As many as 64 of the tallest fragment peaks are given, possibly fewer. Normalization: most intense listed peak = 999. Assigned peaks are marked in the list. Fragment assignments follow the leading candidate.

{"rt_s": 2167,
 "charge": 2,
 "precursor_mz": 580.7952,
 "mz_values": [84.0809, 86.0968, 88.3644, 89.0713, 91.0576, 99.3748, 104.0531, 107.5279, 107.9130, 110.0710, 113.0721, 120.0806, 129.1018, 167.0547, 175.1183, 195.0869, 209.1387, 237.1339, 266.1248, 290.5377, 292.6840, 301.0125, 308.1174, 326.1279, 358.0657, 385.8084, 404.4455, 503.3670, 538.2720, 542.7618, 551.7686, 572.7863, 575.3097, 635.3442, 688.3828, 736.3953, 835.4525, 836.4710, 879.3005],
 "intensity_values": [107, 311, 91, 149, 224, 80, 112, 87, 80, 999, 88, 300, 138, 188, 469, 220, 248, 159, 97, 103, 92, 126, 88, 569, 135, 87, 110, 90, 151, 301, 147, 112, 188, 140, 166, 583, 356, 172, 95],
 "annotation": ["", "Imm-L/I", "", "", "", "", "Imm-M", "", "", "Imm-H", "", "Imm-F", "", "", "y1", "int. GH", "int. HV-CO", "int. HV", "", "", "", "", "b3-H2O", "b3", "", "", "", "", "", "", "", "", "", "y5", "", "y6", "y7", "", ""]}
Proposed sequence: MGHVTFLAER (90%)
Mods: none
Elemental formula: C51H81N15O14S
Precursor error: -4.3 ppm
Cleavages seen: 4 of 9
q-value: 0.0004
Source protein: N5-carboxyaminoimidazole ribonucleotide synthase (purK, A0A0K2GJ53)
Location: 349-358
Species: Nitrospira moscoviensis
Observed mass: 1159.576 Da
Order not fixed by the main ion series: M1-H3, F6-E9

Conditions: Origin (species): Nitrospira moscoviensis. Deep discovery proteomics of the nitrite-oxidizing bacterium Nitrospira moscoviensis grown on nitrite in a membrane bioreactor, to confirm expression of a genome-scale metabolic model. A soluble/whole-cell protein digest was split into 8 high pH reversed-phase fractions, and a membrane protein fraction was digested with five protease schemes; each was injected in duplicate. Sample details: run type: fraction series; strain: M-1; genome: NZ_CP011801.1; material: cells; medium: NOB mineral salts medium with nitrite; setting: membrane bioreactor, steady state; extract: soluble protein fraction, high pH reversed-phase fractionated; fraction: high pH fraction 6. enzyme=trypsin. Note that the instrument was Q Exactive.